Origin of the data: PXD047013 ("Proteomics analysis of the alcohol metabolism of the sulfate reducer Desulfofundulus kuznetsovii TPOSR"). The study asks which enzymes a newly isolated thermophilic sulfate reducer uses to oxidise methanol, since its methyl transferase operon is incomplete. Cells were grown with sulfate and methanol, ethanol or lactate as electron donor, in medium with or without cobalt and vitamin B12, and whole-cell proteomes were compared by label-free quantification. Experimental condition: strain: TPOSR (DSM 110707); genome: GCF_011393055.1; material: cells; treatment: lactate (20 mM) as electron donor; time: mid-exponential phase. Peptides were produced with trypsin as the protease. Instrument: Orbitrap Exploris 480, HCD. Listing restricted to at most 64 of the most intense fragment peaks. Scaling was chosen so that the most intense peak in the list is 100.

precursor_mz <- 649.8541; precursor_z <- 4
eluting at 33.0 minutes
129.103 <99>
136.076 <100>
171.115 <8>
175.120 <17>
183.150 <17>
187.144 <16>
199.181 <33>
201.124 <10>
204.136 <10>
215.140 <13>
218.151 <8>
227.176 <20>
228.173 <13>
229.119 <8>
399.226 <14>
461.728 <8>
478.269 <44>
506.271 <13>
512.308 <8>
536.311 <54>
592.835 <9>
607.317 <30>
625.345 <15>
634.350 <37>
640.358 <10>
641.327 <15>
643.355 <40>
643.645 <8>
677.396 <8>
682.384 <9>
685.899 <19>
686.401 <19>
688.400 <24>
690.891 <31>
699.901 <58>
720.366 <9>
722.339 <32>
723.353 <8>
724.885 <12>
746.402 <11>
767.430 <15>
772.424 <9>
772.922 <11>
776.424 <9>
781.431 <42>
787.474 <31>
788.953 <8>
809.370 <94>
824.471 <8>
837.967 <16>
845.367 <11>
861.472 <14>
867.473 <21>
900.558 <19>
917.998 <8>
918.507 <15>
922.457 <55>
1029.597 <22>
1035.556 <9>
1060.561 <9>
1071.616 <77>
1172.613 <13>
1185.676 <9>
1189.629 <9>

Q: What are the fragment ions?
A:
129.103 → y1-H2O
136.076 → Y immonium
171.115 → int. LG
187.144 → int. TI-CO
199.181 → a2
201.124 → y2-NH3
215.140 → int. TI
218.151 → y2
227.176 → b2
229.119 → int. LD
461.728 → y8(2+)
478.269 → y4
592.835 → b11(2+)
607.317 → y5
634.350 → b12-H2O(2+)
643.355 → b12(2+)
690.891 → b13-H2O(2+)
699.901 → b13(2+)
722.339 → y6
767.430 → b7-NH3
772.424 → b14-H2O(2+)
772.922 → b14-NH3(2+)
781.431 → b14(2+)
809.370 → y7
837.967 → b15(2+)
922.457 → y8
1035.556 → y9

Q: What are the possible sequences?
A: LLDKKGQ[Deamidated]ELGTTIYLISDEPYAK
Estimated probability: 90%
Competing matches: nothing close